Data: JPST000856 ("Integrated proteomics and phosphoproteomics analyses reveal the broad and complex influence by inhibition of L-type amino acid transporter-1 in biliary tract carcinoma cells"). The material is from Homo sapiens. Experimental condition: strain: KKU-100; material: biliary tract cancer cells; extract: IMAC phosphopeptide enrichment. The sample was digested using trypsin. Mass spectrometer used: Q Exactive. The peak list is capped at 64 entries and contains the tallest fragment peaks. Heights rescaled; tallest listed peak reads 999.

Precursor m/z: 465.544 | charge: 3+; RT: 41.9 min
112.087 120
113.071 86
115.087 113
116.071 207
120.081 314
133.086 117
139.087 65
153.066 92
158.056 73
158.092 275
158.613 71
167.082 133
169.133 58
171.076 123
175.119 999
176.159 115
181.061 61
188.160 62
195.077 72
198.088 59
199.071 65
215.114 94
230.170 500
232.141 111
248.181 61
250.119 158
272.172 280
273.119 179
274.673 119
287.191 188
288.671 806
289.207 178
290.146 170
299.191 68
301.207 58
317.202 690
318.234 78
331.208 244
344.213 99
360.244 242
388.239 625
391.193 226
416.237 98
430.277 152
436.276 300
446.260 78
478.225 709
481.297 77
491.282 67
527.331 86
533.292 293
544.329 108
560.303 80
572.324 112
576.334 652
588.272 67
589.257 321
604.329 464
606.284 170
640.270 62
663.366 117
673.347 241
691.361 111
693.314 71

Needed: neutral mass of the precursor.
By the relation M = (m/z − 1.00728) × 3, M is 1393.610 Da.

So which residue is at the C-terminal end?
Arginine, written R.

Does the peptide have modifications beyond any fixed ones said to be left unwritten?
Yes, report a TMT 6/10/11-plex tag on the N-terminus and phosphorylation on S3.

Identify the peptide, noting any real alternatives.
(+229.16)-SFS(+79.97)ASQSTDR, probability 0.95

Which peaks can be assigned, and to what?
112.087 is immonium R-NH3 | 120.081 is immonium F | 158.092 is y1-NH3+ | 175.119 is y1+ | 230.170 is whole tag | 273.119 is y2-NH3+ | 289.207 is a1+ | 290.146 is y2+ | 317.202 is b1+ | 391.193 is y3+ | 436.276 is a2+ | 446.260 is b2-H2O+ | 478.225 is y4+ | 533.292 is b3-H3PO4+ | 588.272 is y5-H2O+ | 589.257 is y5-NH3+ | 604.329 is b4-H3PO4+ | 606.284 is y5+ | 691.361 is b5-H3PO4+ | 693.314 is y6+

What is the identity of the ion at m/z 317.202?
That peak, m/z 317.202, is b1+: the first residue (S), charge 1+.

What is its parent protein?
Zinc finger and BTB domain-containing protein 21 (ZBTB21, Q9ULJ3), residues 409 to 418.